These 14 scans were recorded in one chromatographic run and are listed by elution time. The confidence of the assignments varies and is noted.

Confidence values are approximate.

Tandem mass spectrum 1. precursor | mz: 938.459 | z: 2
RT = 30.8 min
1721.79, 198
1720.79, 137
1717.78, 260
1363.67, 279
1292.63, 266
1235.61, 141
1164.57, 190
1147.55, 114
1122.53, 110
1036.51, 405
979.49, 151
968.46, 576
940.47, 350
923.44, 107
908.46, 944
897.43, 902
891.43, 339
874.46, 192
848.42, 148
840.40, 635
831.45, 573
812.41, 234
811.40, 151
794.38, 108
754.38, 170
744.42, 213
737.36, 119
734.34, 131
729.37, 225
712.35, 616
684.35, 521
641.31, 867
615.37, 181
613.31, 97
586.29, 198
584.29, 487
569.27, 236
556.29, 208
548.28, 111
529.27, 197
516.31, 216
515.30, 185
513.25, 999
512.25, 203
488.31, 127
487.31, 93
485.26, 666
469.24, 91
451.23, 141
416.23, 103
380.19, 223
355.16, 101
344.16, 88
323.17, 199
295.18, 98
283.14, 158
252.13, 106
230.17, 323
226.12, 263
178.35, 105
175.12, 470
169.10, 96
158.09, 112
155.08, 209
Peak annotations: y1 = 175.12 | y5 = 529.27 | y6 = 586.29 | y8 = 754.38 | y9 = 811.40 | y10 = 908.46 | y11 = 979.49 | y12 = 1036.51 | y13 = 1164.57 | y14 = 1235.61 | y15 = 1292.63 | y16 = 1363.67 | b3 = 513.25 | b4 = 584.29 | b5 = 641.31 | b6 = 712.35 | b7 = 840.40 | b8 = 897.43 | b9 = 968.46 | b11 = 1122.53 | y1-NH3 = 158.09 | y3-NH3 = 344.16 | y5-NH3 = 512.25 | y6-NH3 = 569.27 | y8-NH3 = 737.36 | y9-NH3 = 794.38 | y10-NH3 = 891.43 | y13-NH3 = 1147.55 | a3 = 485.26 | a4 = 556.29 | a5 = 613.31 | a6 = 684.35 | a7 = 812.41 | a9 = 940.47 | internal-PG = 155.08 | internal-AP = 169.10 | internal-GAP = 226.12 | internal-PGP = 252.13 | internal-GAPG = 283.14 | internal-APGP = 323.17 | internal-PAGE = 355.16 | internal-PGPAG = 380.19 | internal-PAGPAG = 451.23 | intact tag = 230.17
Proposed peptide: (+229.16)-D(-18.01)GEAGAQGAPGPAGPAGER, probability 80%; (+229.16)-DGE(-18.01)AGAQGAPGPAGPAGER, probability 5%
Too few site-determining ions to place the modification firmly.

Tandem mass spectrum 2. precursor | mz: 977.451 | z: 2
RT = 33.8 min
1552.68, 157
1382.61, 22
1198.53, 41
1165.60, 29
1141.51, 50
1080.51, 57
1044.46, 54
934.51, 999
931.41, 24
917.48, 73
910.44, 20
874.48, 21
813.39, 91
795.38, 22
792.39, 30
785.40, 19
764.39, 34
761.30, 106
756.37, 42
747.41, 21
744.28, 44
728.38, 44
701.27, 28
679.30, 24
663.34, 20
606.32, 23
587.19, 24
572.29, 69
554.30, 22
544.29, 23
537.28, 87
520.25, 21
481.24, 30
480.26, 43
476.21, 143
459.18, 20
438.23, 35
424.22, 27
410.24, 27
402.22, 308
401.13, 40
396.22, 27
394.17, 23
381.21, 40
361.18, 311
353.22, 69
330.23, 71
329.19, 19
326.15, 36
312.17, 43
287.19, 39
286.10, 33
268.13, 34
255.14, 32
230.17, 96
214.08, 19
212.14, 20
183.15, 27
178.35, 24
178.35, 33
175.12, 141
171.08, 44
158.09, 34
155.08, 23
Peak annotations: y1 = 175.12 | y3 = 361.18 | y4 = 476.21 | y7 = 761.30 | y9 = 931.41 | y10 = 1044.46 | y11 = 1141.51 | y12 = 1198.53 | y14 = 1382.61 | y16 = 1552.68 | b1 = 287.19 | b2 = 402.22 | b4 = 572.29 | b6 = 756.37 | b7 = 813.39 | b8 = 910.44 | b10 = 1080.51 | y1-NH3 = 158.09 | y4-NH3 = 459.18 | y7-NH3 = 744.28 | b7-H2O = 795.38 | a4 = 544.29 | a6 = 728.38 | a7 = 785.40 | internal-GP = 155.08 | internal-P(+15.99)G = 171.08 | internal-P(+15.99)GP = 268.13 | internal-DP(+15.99)G = 286.10 | internal-PP(+15.99)GI = 381.21 | internal-P(+15.99)GDD = 401.13 | internal-P(+15.99)GDDGE = 587.19 | intact tag = 230.17
Proposed peptide: (+229.16)-GDP(+15.99)GPSGPP(+15.99)GIP(+15.99)GDDGER, probability 75%; something else, probability 25%

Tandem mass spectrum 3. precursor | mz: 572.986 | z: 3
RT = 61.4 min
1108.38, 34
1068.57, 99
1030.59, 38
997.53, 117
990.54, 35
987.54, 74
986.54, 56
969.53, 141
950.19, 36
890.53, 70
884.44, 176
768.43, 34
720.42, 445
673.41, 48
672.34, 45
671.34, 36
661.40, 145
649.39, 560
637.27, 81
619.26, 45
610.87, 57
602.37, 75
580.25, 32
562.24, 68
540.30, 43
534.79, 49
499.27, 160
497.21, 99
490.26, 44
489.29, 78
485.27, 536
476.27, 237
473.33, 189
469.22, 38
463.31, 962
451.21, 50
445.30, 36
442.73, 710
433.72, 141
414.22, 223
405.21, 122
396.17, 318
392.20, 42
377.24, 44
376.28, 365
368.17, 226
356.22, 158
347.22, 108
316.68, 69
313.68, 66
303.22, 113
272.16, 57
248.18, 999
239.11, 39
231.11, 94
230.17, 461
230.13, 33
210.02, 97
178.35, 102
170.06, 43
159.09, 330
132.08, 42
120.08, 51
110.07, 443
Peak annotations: y1 = 376.28 | y2 = 463.31 | y3 = 649.39 | y4 = 720.42 | y6 = 890.53 | b5++ = 414.22 | b6 = 884.44 | b6++ = 442.73 | b7 = 997.53 | b7++ = 499.27 | b8 = 1068.57 | b8++ = 534.79 | b10++ = 671.34 | y2-H2O = 445.30 | y3-NH3++ = 316.68 | b5-H2O++ = 405.21 | b6-H2O++ = 433.72 | b7-H2O++ = 490.26 | a7 = 969.53 | internal-HT = 239.11 | internal-FHTT(-18.01) = 469.22 | immonium H = 110.07 | immonium F = 120.08 | immonium W = 159.09 | intact tag = 230.17
Proposed peptide: (+229.16)-EFHTT(-18.01)GLAWSK(+229.16), probability 40%; (+229.16)-EFHT(-18.01)TGLAWSK(+229.16), probability 40%; (+229.16)-E(-18.01)FHTTGLAWSK(+229.16), probability 10%; something else, probability 10%
Too few site-determining ions to place the modification firmly.

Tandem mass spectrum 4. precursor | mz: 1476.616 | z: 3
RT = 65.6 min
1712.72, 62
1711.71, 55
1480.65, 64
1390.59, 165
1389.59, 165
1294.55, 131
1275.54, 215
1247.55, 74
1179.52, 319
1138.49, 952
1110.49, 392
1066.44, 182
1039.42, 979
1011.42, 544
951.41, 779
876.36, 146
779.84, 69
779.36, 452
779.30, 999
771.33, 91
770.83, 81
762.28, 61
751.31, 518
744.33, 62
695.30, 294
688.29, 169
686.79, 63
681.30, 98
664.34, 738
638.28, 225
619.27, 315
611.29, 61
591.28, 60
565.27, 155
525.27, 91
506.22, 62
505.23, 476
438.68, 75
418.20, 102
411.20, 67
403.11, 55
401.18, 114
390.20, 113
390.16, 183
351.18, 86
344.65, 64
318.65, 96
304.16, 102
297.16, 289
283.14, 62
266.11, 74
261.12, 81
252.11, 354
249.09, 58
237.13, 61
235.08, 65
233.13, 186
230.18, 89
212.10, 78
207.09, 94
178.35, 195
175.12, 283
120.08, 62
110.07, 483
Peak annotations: y1 = 175.12 | y2 = 304.16 | y3 = 418.20 | y4 = 565.27 | y4++ = 283.14 | y5 = 664.34 | y6 = 779.36 | y8 = 951.41 | y9 = 1066.44 | y10 = 1179.52 | y11 = 1294.55 | y13 = 1480.65 | y15 = 1711.71 | b2 = 505.23 | b3 = 619.27 | b4 = 779.30 | b5 = 876.36 | b6 = 1039.42 | b7 = 1138.49 | b8 = 1275.54 | b8++ = 638.28 | b9 = 1389.59 | b9++ = 695.30 | y3-NH3 = 401.18 | b4-NH3 = 762.28 | b9-NH3++ = 686.79 | b11-NH3++ = 770.83 | a3 = 591.28 | a4 = 751.31 | a6 = 1011.42 | a7 = 1110.49 | a8 = 1247.55 | internal-NP = 212.10 | internal-PY-CO = 233.13 | internal-VH = 237.13 | internal-HN = 252.11 | internal-PY = 261.12 | internal-PAQ = 297.16 | internal-VHN = 351.18 | internal-DGDD = 403.11 | internal-NPAQ = 411.20 | internal-PAQID = 525.27 | internal-PYVHN = 611.29 | immonium H = 110.07 | immonium F = 120.08 | b11-NH3++ iso1 = 771.33 | b9 iso1 = 1390.59 | y15 iso1 = 1712.72
Proposed peptide: (+229.16)-C(+57.02)DNC(+57.02)PYVHNPAQIDTDNNGEGDAC(+57.02)SVDIDGDDVFNER at M+1, probability 85%; (+229.16)-C(+57.02)DNC(+57.02)PYVHNPAQIDTDNN(+0.98)GEGDAC(+57.02)SVDIDGDDVFNER, probability 10%
The extra dalton could be deamidation or an isotope peak.
Residues whose order the peaks leave open: C1-D2, P10-D22, A23-C24, S25-V26, G30-D31

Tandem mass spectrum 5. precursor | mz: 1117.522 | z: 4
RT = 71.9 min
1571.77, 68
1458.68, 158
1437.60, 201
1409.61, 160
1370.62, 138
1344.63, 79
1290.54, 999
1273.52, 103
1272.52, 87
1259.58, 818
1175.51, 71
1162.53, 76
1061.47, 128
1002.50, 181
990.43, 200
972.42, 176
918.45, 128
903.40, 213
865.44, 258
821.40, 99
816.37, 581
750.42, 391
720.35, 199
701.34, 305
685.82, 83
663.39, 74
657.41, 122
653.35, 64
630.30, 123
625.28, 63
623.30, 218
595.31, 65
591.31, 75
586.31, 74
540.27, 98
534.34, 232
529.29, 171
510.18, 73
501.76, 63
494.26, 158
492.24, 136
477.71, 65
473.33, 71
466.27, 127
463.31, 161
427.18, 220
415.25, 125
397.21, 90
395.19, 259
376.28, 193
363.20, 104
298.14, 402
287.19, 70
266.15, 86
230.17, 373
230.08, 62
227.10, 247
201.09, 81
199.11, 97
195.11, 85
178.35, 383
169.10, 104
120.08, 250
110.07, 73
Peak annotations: y1 = 376.28 | y2 = 463.31 | y3 = 534.34 | y4 = 663.39 | y5 = 750.42 | y6 = 865.44 | y7 = 1002.50 | y7++ = 501.76 | y8 = 1162.53 | y9 = 1259.58 | y9++ = 630.30 | y11 = 1458.68 | y12 = 1571.77 | b1 = 287.19 | b2 = 415.25 | b3 = 529.29 | b4 = 586.31 | b5 = 701.34 | b6 = 816.37 | b7 = 903.40 | b8 = 990.43 | b9 = 1061.47 | b11 = 1175.51 | b12 = 1290.54 | b13 = 1437.60 | y10-NH3 = 1370.62 | y10-NH3++ = 685.82 | b8-H2O = 972.42 | b12-H2O = 1272.52 | b12-NH3 = 1273.52 | a13 = 1409.61 | internal-PA = 169.10 | internal-PP = 195.11 | internal-PT = 199.11 | internal-AE = 201.09 | internal-EP = 227.10 | internal-GGD = 230.08 | internal-PPA = 266.15 | internal-PAE = 298.14 | internal-PPPA = 363.20 | internal-PPAE = 395.19 | internal-PAEV = 397.21 | internal-PEAE = 427.18 | internal-PPPAE = 492.24 | internal-PPAEV = 494.26 | internal-PC(+57.02)HD = 510.18 | internal-PEAEL = 540.27 | internal-PPPAEV = 591.31 | internal-PPAEVE = 623.30 | internal-PTPEAE = 625.28 | internal-PEAELL = 653.35 | immonium H = 110.07 | immonium F = 120.08 | intact tag = 230.17
Proposed peptide: (+229.16)-GQNGDDSSAGGDFPPPAEVEPTPEAELLAQPC(+57.02)HDSEASK(+229.16) at M+2, probability 99%
Residues whose order the peaks leave open: P14-L27, A29-Q30

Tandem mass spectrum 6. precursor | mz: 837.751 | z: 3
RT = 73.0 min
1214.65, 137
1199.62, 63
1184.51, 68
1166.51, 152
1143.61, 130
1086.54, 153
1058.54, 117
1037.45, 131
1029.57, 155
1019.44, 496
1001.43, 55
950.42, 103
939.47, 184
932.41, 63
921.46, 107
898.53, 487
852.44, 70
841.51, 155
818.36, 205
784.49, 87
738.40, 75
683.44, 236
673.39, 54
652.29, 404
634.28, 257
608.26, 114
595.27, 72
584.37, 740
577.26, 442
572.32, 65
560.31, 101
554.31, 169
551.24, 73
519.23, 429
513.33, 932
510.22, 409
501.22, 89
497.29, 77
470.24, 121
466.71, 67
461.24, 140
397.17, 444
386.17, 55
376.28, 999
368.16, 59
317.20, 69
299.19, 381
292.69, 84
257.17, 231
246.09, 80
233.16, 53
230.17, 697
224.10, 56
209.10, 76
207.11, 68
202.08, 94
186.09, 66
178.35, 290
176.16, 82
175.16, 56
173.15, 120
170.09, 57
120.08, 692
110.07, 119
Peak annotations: y1 = 376.28 | y2 = 513.33 | y2++ = 257.17 | y3 = 584.37 | y3++ = 292.69 | y4 = 683.44 | y5 = 784.49 | y6 = 841.51 | y7 = 898.53 | y8 = 1029.57 | y9 = 1143.61 | y10 = 1214.65 | b1 = 397.17 | b3 = 595.27 | b4 = 652.29 | b7 = 950.42 | b8 = 1037.45 | b9 = 1184.51 | b3-H3PO4 = 497.29 | b3-H2O = 577.26 | b4-H3PO4 = 554.31 | b4-H2O = 634.28 | b6-H3PO4 = 738.40 | b6-H2O = 818.36 | b7-H3PO4 = 852.44 | b7-H2O = 932.41 | b8-H3PO4 = 939.47 | b8-H2O = 1019.44 | b9-H3PO4 = 1086.54 | b9-H2O = 1166.51 | b10-H3PO4 = 1199.62 | internal-AN = 186.09 | internal-SN = 202.08 | internal-AH = 209.10 | internal-NM = 246.09 | internal-PSNS = 386.17 | immonium H = 110.07 | immonium F = 120.08 | intact tag = 230.17
Proposed peptide: (+229.16)-S(+79.97)PTGPSNSFLANMGGTVAHK(+229.16), probability 99%
Residues whose order the peaks leave open: P2-T3, P5-N7

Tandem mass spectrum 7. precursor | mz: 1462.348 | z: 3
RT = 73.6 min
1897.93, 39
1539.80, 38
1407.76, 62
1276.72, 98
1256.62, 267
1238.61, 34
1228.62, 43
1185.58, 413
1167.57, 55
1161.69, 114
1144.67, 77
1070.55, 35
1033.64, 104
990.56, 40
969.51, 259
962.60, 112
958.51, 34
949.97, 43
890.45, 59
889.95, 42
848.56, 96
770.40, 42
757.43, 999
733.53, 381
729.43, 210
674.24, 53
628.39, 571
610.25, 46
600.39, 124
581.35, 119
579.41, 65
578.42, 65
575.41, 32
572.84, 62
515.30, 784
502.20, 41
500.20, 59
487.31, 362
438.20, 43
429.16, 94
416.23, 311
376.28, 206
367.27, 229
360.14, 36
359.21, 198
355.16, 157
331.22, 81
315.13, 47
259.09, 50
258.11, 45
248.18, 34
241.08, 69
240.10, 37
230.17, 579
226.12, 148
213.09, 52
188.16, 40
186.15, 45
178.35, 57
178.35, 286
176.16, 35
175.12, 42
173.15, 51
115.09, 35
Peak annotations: y1 = 376.28 | y2 = 733.53 | y2++ = 367.27 | y3 = 848.56 | y4 = 962.60 | y5 = 1033.64 | y6 = 1161.69 | y6++ = 581.35 | y7 = 1276.72 | y8 = 1407.76 | y12 = 1897.93 | b1 = 359.21 | b2 = 416.23 | b3 = 515.30 | b4 = 628.39 | b5 = 757.43 | b7 = 969.51 | b8 = 1070.55 | b9 = 1185.58 | b10 = 1256.62 | y6-NH3 = 1144.67 | y6-NH3++ = 572.84 | y11-H2O++ = 889.95 | b9-H2O = 1167.57 | b10-H2O = 1238.61 | a1 = 331.22 | a3 = 487.31 | a4 = 600.39 | a5 = 729.43 | a10 = 1228.62 | internal-PD = 213.09 | internal-PQ = 226.12 | internal-QE-H2O = 240.10 | internal-EE-H2O = 241.08 | internal-QE = 258.11 | internal-EE = 259.09 | internal-ENA = 315.13 | internal-PQE = 355.16 | internal-TEE = 360.14 | internal-PDTD = 429.16 | internal-PDTDA = 500.20 | internal-PQEM(+15.99) = 502.20 | internal-PQEM(+15.99)GD = 674.24 | intact tag = 230.17 | y11-H2O++ iso1 = 890.45
Proposed peptide: (+229.16)-EGVIEPDTDAPQEM(+15.99)GDENAEITEEMMDQANDK(+229.16)K(+229.16) at M+2, probability 65%; (+229.16)-EGVIEPDTDAP(+15.99)QEMGDENAEITEEMMDQANDK(+229.16)K(+229.16) at M+2, probability 15%; (+229.16)-EGVIEPDTDAPQEM(+15.99)GDEN(+0.98)AEITEEMMDQANDK(+229.16)K(+229.16) at M+1, probability 10%; (+229.16)-EGVIEPDTDAPQEMGDENAEITEEM(+15.99)MDQANDK(+229.16)K(+229.16) at M+2, probability 5%

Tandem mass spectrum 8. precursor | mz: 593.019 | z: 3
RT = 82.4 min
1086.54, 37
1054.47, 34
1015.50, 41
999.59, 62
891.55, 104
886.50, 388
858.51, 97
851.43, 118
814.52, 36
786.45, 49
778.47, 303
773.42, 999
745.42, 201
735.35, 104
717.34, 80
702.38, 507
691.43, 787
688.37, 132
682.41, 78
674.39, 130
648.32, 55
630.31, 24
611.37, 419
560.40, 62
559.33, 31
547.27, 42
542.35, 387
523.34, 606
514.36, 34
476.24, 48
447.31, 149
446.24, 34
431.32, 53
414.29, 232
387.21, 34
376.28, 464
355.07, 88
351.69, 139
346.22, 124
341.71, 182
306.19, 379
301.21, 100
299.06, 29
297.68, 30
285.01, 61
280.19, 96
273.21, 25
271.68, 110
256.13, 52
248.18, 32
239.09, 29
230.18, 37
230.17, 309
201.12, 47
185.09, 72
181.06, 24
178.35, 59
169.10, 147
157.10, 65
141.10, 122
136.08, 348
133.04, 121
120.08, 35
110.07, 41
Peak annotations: y1 = 376.28 | y2 = 523.34 | y4 = 691.43 | y4++ = 346.22 | y5 = 778.47 | y6 = 891.55 | b1 = 301.21 | b2 = 414.29 | b3 = 542.35 | b4 = 702.38 | b5 = 773.42 | b6 = 886.50 | b7 = 999.59 | a1 = 273.21 | a3 = 514.36 | a4 = 674.39 | a5 = 745.42 | a6 = 858.51 | internal-PA-CO = 141.10 | internal-SP-CO = 157.10 | internal-PA = 169.10 | internal-SP = 185.09 | internal-LS = 201.12 | internal-SPA = 256.13 | immonium F = 120.08 | immonium C(cam) = 133.04 | intact tag = 230.17
Proposed peptide: (+229.16)-ALQC(+57.02)AILSPAFK(+229.16), probability 99%
Residues whose order the peaks leave open: P9-A10

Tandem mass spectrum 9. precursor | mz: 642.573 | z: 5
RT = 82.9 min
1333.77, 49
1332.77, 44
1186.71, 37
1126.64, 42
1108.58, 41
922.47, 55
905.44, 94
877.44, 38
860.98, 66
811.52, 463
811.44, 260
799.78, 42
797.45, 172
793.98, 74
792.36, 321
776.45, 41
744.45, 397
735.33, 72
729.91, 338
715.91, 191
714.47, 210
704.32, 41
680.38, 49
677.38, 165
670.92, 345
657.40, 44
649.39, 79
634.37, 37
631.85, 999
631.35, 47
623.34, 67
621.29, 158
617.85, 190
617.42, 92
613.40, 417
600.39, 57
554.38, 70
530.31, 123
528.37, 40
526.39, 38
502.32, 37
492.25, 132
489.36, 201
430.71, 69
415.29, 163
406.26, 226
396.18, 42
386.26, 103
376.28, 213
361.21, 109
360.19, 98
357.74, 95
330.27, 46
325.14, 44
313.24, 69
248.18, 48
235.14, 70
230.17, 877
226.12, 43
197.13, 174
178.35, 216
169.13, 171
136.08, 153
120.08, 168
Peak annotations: y1 = 376.28 | y2 = 489.36 | y3 = 617.42 | y4 = 714.47 | y4++ = 357.74 | y5 = 811.52 | y5++ = 406.26 | y7++ = 613.40 | y8++ = 670.92 | y9++ = 744.45 | y10++ = 793.98 | y13+++ = 649.39 | b1 = 361.21 | b2 = 492.25 | b3 = 621.29 | b4 = 735.33 | b5 = 792.36 | b6 = 905.44 | b7++ = 631.85 | b8++ = 680.38 | b9++ = 729.91 | b10++ = 811.44 | b11++ = 860.98 | b15+++ = 799.78 | y3-NH3 = 600.39 | b7-NH3++ = 623.34 | a6 = 877.44 | internal-PV-CO = 169.13 | internal-PV = 197.13 | internal-PQ = 226.12 | internal-PVY = 360.19 | internal-GK(+229.16) = 415.29 | internal-GIK(+229.16) = 528.37 | internal-DGK(+229.16) = 530.31 | internal-K(+229.16)PV = 554.38 | internal-FDGK(+229.16) = 677.38 | immonium F = 120.08 | immonium Y = 136.08 | intact tag = 230.17
Proposed peptide: (+229.16)-MMENGIK(+229.16)PVYVFDGK(+229.16)PPQLK(+229.16) at M+1, probability 99%
Residues whose order the peaks leave open: G14-K15

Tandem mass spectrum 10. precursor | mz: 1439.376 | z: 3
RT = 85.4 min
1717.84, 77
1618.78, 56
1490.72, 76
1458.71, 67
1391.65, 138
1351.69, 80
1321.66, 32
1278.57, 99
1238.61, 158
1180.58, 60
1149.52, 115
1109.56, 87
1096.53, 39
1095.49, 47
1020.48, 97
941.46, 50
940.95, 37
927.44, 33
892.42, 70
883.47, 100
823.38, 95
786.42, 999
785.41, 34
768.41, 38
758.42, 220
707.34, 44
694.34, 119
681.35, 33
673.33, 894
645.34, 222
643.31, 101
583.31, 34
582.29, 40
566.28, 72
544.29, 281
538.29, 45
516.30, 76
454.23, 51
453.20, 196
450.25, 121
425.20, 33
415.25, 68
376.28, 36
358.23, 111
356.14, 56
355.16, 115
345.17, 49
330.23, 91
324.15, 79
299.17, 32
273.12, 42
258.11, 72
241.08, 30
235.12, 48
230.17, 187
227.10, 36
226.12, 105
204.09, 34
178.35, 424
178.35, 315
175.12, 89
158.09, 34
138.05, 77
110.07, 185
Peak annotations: y1 = 175.12 | y4 = 450.25 | y6 = 707.34 | y8 = 892.42 | y9 = 1020.48 | y10 = 1149.52 | y11 = 1278.57 | y12 = 1391.65 | y13 = 1490.72 | y14 = 1618.78 | y15 = 1717.84 | b1 = 358.23 | b2 = 415.25 | b3 = 544.29 | b4 = 673.33 | b5 = 786.42 | b6 = 883.47 | b8 = 1109.56 | b9 = 1238.61 | b10 = 1351.69 | y1-NH3 = 158.09 | y19-NH3++ = 1096.53 | b5-H2O = 768.41 | a1 = 330.23 | a3 = 516.30 | a4 = 645.34 | a5 = 758.42 | internal-PQ = 226.12 | internal-PE = 227.10 | internal-HP = 235.12 | internal-QE = 258.11 | internal-SQG = 273.12 | internal-QGL = 299.17 | internal-PPE = 324.15 | internal-PQE = 355.16 | internal-PEE = 356.14 | internal-PPEE = 453.20 | internal-PQEV = 454.23 | internal-PPEEL = 566.28 | internal-PQEVQ = 582.29 | internal-PQEVQV = 681.35 | internal-PPEELQ = 694.34 | immonium H = 110.07 | intact tag = 230.17
Proposed peptide: (+229.16)-QGEELPPEELQESQGLLHPQEVQVLEEQGQQEAGFR at M+1, probability 75%; (+229.16)-QGEELPPEELQESQGLLHPQ(+0.98)EVQVLEEQGQQEAGFR, probability 15%; (+229.16)-QGEELPPEELQESQ(+0.98)GLLHPQEVQVLEEQGQQEAGFR, probability 5%
The extra dalton could be deamidation or an isotope peak.

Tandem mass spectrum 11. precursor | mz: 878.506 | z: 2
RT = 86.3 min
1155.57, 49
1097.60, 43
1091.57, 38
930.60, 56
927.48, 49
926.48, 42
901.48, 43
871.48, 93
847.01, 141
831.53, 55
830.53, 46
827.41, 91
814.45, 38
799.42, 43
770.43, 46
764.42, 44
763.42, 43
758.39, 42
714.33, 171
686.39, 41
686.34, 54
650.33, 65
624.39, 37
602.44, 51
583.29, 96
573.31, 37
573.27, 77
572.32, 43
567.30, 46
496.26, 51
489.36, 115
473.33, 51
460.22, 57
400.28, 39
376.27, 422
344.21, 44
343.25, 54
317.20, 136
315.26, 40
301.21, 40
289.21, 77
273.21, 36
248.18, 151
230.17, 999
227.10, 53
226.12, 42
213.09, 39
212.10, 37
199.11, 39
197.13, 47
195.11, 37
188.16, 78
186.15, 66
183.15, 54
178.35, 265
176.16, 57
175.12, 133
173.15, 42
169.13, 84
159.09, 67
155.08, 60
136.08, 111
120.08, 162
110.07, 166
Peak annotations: y1 = 376.27 | y2 = 489.36 | y3 = 602.44 | y5 = 830.53 | b1 = 317.20 | b3 = 567.30 | b4 = 714.33 | b5 = 827.41 | b6 = 926.48 | b4-CH4SO = 650.33 | b5-CH4SO = 763.42 | a1 = 289.21 | a4 = 686.34 | a5 = 799.42 | immonium Y = 136.08 | intact tag = 230.17 | b6 iso1 = 927.48
Proposed peptide: (+229.16)-SYSM(+15.99)IVNNLLK(+229.16), probability 99%
Residues whose order the peaks leave open: Y2-S3

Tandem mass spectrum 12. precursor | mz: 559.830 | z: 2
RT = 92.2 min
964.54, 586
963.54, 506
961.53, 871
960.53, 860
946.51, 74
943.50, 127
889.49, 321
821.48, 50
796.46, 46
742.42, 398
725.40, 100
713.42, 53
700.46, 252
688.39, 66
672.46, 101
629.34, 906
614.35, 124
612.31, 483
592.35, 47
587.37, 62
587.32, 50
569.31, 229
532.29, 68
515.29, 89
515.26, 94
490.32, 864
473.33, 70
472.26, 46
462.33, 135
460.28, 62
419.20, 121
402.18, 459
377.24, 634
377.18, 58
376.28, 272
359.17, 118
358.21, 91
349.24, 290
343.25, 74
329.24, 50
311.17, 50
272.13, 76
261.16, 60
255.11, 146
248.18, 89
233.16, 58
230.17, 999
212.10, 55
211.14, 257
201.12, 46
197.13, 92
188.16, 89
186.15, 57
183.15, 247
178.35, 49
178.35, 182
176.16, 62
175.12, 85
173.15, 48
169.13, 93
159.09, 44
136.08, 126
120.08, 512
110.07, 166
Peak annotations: y1 = 175.12 | y2 = 272.13 | y3 = 419.20 | y4 = 532.29 | y5 = 629.34 | y6 = 742.42 | b1 = 377.24 | b2 = 490.32 | b3 = 587.37 | b4 = 700.46 | y2-NH3 = 255.11 | y3-NH3 = 402.18 | y4-NH3 = 515.26 | y5-NH3 = 612.31 | y6-NH3 = 725.40 | a1 = 349.24 | a2 = 462.33 | a4 = 672.46 | internal-LP-CO = 183.15 | internal-LP = 211.14 | internal-LF-CO = 233.16 | internal-LF = 261.16 | internal-PLF = 358.21 | immonium F = 120.08 | intact tag = 230.17
Proposed peptide: (+229.16)-FLPLFD(-18.01)R, probability 90%
Residues whose order the peaks leave open: none

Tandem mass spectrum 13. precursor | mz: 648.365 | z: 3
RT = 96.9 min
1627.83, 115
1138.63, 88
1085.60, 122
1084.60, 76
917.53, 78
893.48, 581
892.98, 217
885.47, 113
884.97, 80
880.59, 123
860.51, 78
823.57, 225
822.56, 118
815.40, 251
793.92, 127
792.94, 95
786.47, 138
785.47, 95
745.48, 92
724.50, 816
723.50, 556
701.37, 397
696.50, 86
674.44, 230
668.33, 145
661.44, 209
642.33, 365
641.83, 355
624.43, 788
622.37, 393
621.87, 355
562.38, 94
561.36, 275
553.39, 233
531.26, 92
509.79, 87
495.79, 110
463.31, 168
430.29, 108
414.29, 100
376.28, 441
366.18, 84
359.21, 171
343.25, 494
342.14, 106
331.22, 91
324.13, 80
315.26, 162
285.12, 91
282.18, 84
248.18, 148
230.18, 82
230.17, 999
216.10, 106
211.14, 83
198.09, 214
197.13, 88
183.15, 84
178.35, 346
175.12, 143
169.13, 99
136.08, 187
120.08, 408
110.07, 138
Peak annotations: y1 = 376.28 | y2 = 463.31 | y3 = 562.38 | y4 = 661.44 | y9++ = 621.87 | y12++ = 792.94 | b1 = 359.21 | b4 = 701.37 | a1 = 331.22 | a2 = 430.29 | immonium F = 120.08 | intact tag = 230.17 | y9++ iso1 = 622.37
Proposed peptide: (+229.16)-EVQDLAFLDVVSK(+229.16) and a sodium ion in place of a proton (+21.982 Da), position not fixed by the fragments, probability 90%

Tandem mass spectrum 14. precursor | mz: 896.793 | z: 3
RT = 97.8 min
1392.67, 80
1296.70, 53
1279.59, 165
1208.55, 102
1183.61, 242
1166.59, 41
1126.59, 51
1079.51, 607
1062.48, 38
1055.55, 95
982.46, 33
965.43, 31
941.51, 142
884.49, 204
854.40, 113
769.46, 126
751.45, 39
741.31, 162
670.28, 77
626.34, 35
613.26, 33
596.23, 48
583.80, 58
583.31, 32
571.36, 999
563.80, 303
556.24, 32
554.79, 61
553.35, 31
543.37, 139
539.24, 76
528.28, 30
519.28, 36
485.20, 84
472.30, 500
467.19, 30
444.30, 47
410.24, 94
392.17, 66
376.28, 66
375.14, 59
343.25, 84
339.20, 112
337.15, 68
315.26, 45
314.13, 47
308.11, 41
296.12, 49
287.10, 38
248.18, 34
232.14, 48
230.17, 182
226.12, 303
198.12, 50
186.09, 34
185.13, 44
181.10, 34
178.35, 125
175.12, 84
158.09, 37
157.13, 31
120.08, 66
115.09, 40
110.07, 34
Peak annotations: y1 = 175.12 | y2 = 232.14 | y3 = 392.17 | y4 = 539.24 | y5 = 670.28 | y6 = 741.31 | y7 = 854.40 | y8 = 982.46 | y9 = 1079.51 | y10 = 1208.55 | y11 = 1279.59 | y12 = 1392.67 | b1 = 343.25 | b2 = 472.30 | b3 = 571.36 | b5 = 769.46 | b6 = 884.49 | b7 = 941.51 | b8 = 1055.55 | b9 = 1126.59 | b10 = 1183.61 | b11 = 1296.70 | y1-NH3 = 158.09 | y3-NH3 = 375.14 | y8-NH3 = 965.43 | y9-NH3 = 1062.48 | b3-H2O = 553.35 | b5-H2O = 751.45 | b10-NH3 = 1166.59 | a1 = 315.26 | a2 = 444.30 | a3 = 543.37 | internal-LA-CO = 157.13 | internal-LA = 185.13 | internal-NA = 186.09 | internal-PQ-CO = 198.12 | internal-PQ = 226.12 | internal-DGN = 287.10 | internal-PTD-H2O = 296.12 | internal-FC(+57.02) = 308.11 | internal-PTD = 314.13 | internal-PQI = 339.20 | internal-PQIA = 410.24 | internal-PTDGN = 485.20 | internal-PTDGNA = 556.24 | immonium F = 120.08 | intact tag = 230.17
Proposed peptide: (+229.16)-LEVPTDGNAGLLAEPQIAMFC(+57.02)GR, probability 99%
Residues whose order the peaks leave open: P4-T5

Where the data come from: The study covers Homo sapiens and Mus musculus. Recorded for this sample: material: patient-derived xenograft tumor; clinical group: ER-positive breast cancer; fraction: 04. Proteolysis: trypsin. The peptide ions were fragmented by HCD; the mass spectrometer was LTQ Orbitrap.